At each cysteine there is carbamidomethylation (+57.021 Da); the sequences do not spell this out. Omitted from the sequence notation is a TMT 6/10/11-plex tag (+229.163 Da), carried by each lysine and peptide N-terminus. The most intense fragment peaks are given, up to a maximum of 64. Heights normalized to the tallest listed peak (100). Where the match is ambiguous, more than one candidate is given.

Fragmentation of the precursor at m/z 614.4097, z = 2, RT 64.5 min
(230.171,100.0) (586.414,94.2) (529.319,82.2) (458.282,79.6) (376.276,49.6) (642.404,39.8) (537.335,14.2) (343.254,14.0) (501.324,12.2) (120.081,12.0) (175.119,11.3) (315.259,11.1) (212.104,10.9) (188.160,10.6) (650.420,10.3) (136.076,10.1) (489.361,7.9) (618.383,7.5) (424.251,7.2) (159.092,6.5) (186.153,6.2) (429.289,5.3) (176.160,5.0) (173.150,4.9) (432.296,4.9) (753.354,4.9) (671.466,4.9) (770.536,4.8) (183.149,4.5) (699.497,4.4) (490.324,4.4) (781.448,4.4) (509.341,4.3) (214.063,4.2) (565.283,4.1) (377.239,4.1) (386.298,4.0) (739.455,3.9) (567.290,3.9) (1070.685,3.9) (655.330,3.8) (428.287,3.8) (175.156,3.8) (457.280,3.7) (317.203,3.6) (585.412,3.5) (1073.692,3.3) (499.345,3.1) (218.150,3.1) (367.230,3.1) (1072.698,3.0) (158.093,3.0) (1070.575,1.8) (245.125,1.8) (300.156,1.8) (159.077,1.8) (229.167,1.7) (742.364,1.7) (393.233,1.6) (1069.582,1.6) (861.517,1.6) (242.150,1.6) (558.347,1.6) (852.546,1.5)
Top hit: IDAIPIK (prob. 50%); else LDAIPIK (prob. 50%)
The sequence fits with Ile and with Leu.
Observed mass: 1226.805 Da
What each peak is under the best match:
intact tag: 230.171
int. DAI: 300.156
a1: 315.259
b1: 343.254
y1: 376.276
b2: 458.282
y2: 489.361
a3: 501.324
b3: 529.319
y3: 586.414
b4: 642.404
y4: 699.497
b5: 739.455
y5: 770.536
b6: 852.546

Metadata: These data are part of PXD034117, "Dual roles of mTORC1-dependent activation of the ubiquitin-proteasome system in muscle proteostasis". The biological material was derived from Mus musculus. Digestion of the proteins employed trypsin. Instrument | Q Exactive HF.